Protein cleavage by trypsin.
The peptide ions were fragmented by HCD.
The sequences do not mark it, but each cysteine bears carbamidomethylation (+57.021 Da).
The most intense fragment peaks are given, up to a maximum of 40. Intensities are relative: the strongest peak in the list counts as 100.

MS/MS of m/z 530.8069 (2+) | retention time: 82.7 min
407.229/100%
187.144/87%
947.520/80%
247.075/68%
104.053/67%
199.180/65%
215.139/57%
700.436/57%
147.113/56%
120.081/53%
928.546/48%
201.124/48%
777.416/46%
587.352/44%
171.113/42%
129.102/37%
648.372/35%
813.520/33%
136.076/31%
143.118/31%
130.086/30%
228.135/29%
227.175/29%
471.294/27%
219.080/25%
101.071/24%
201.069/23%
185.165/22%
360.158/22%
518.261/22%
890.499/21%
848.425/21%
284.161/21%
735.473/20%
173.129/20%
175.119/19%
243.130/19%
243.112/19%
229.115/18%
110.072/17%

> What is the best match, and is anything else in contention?
LGLELQPYK (0.99)

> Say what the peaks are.
  101.071 immonium Q
  129.102 y1-H2O
  130.086 y1-NH3
  136.076 immonium Y
  143.118 a2
  147.113 y1
  171.113 b2
  407.229 y3
  518.261 y4-NH3
  648.372 y5
  777.416 y6
  890.499 y7
  947.520 y8

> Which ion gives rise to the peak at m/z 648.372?
At m/z 648.372 the ion is y5, which denotes the last 5 residues (LQPYK), charge 1+.

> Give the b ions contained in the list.
b2.

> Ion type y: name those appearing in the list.
y1, y3, y5, y6, y7 and y8.